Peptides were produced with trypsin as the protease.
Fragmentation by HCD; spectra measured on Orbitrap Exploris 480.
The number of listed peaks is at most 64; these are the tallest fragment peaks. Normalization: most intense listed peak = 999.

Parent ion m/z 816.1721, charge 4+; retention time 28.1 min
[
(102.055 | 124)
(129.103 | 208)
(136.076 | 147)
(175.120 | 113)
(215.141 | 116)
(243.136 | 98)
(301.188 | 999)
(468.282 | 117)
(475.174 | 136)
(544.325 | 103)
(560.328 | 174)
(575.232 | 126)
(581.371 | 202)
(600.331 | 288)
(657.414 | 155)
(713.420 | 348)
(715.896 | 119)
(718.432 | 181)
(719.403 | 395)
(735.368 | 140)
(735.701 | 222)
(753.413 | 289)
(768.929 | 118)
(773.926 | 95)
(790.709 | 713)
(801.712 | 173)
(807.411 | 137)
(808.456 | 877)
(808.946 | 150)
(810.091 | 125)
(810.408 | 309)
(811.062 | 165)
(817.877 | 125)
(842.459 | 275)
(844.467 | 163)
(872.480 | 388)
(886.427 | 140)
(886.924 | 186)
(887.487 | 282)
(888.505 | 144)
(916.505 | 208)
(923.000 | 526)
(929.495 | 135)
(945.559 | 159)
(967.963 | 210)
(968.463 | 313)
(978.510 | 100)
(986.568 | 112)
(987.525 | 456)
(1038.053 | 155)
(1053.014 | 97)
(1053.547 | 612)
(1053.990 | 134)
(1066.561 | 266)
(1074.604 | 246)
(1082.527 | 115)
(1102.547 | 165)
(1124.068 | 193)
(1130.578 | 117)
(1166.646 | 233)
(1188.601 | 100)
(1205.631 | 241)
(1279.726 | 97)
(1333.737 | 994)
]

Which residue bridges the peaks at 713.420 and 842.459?
The spacing comes out at 129.039. That corresponds to glutamate (E), residue mass 129.043.

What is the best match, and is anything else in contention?
1) MRQLAIESSNGTETGSDRTQIVTELQQLR, probability 99%

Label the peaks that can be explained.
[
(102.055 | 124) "E immonium"
(129.103 | 208) "?"
(136.076 | 147) "?"
(175.120 | 113) "y1"
(215.141 | 116) "?"
(243.136 | 98) "?"
(301.188 | 999) "?"
(468.282 | 117) "?"
(475.174 | 136) "?"
(544.325 | 103) "y4"
(560.328 | 174) "?"
(575.232 | 126) "?"
(581.371 | 202) "?"
(600.331 | 288) "b5"
(657.414 | 155) "y5"
(713.420 | 348) "b6"
(715.896 | 119) "?"
(718.432 | 181) "?"
(719.403 | 395) "?"
(735.368 | 140) "?"
(735.701 | 222) "?"
(753.413 | 289) "?"
(768.929 | 118) "?"
(773.926 | 95) "?"
(790.709 | 713) "?"
(801.712 | 173) "?"
(807.411 | 137) "y22+++"
(808.456 | 877) "?"
(808.946 | 150) "?"
(810.091 | 125) "?"
(810.408 | 309) "?"
(811.062 | 165) "?"
(817.877 | 125) "?"
(842.459 | 275) "b7"
(844.467 | 163) "?"
(872.480 | 388) "y15++"
(886.427 | 140) "?"
(886.924 | 186) "?"
(887.487 | 282) "y7"
(888.505 | 144) "?"
(916.505 | 208) "?"
(923.000 | 526) "y16++"
(929.495 | 135) "b8"
(945.559 | 159) "?"
(967.963 | 210) "?"
(968.463 | 313) "?"
(978.510 | 100) "y17-H2O++"
(986.568 | 112) "y8"
(987.525 | 456) "y17++"
(1038.053 | 155) "y18++"
(1053.014 | 97) "?"
(1053.547 | 612) "?"
(1053.990 | 134) "?"
(1066.561 | 266) "y19++"
(1074.604 | 246) "?"
(1082.527 | 115) "?"
(1102.547 | 165) "?"
(1124.068 | 193) "?"
(1130.578 | 117) "b10"
(1166.646 | 233) "?"
(1188.601 | 100) "?"
(1205.631 | 241) "?"
(1279.726 | 97) "?"
(1333.737 | 994) "?"
]

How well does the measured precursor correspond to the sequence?
The theoretical m/z is 816.1678, which gives an error of +5.3 ppm.

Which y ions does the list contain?
y1, y4, y5, y7, y8, y15, y16, y17, y18, y19 and y22.

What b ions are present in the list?
b5, b6, b7, b8 and b10.

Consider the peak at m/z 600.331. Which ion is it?
The ion b5 gives the peak at m/z 600.331; it corresponds to the first 5 residues (MRQLA), charge 1+.